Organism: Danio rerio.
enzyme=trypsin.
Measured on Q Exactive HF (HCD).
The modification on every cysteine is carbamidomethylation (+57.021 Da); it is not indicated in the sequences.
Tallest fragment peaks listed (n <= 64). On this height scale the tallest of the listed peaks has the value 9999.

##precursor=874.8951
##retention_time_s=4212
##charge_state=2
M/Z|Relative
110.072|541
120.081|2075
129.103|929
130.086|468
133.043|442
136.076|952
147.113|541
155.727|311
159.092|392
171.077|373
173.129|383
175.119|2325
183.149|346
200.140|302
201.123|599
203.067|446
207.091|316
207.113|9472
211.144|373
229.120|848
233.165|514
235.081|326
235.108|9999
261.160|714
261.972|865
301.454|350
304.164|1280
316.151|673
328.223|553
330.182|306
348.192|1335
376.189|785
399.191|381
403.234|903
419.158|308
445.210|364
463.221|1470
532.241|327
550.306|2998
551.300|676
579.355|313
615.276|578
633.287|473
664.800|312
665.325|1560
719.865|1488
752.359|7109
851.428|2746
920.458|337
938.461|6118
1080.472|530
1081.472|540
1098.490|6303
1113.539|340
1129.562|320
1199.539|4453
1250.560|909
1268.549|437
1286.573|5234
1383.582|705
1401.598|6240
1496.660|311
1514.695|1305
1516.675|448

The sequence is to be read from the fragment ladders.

With m/z 874.8951 and charge 2+, the precursor has a neutral mass of 1747.776 Da.

Series: y; read from: C-terminus; start: water plus a proton (19.018):
y1 175.119: +156.101 = R
y2 304.164: +129.045 = E
y3 403.234: +99.070 = V
y4 550.306: +147.072 = F
y5 665.325: +115.019 = D
y6 752.359: +87.034 = S
y7 851.428: +99.069 = V
y8 938.461: +87.033 = S
y9 1098.490: +160.029 = C(+57.02)
y10 1199.539: +101.049 = T
y11 1286.573: +87.034 = S
y12 1401.598: +115.025 = D
y13 1514.695: +113.097 = L/I
Interval from the last y ion to the full peptide (MH+): 234.09 = perhaps A + Y, or F + S (order unknown)

Series: b; read from: N-terminus; start: a proton (1.007):
b2 235.108: +234.101 = perhaps A + Y, or F + S, or H + P (order unknown)
b3 348.192: +113.084 = L/I
b4 463.221: +115.029 = D

Putting the steps together: <gap 234.101>LDSTCSVSDFVER. This is not a full sequence. L = Leu or Ile.

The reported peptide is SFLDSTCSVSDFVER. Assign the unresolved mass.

- SF: calculated 234.100, observed 234.101
Peptide mass: 1747.772 Da (calculated).

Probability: 99%
Interpreted peaks:
175.119	y1
304.164	y2
403.234	y3
550.306	y4
665.325	y5
752.359	y6
851.428	y7
938.461	y8
1098.490	y9
1199.539	y10
1286.573	y11
1401.598	y12
1514.695	y13
235.108	b2
348.192	b3
463.221	b4
920.458	y8-H2O
1080.472	y9-H2O
1081.472	y9-NH3
1383.582	y12-H2O
1496.660	y13-H2O
330.182	b3-H2O
445.210	b4-H2O
532.241	b5-H2O
633.287	b6-H2O
207.113	a2
201.123	int(LD-CO)
203.067	int(DS)
229.120	int(LD)
233.165	int(FL-CO)
261.160	int(FL)
316.151	int(LDS)
376.189	int(FLD)
120.081	F immonium
133.043	C(cam) immonium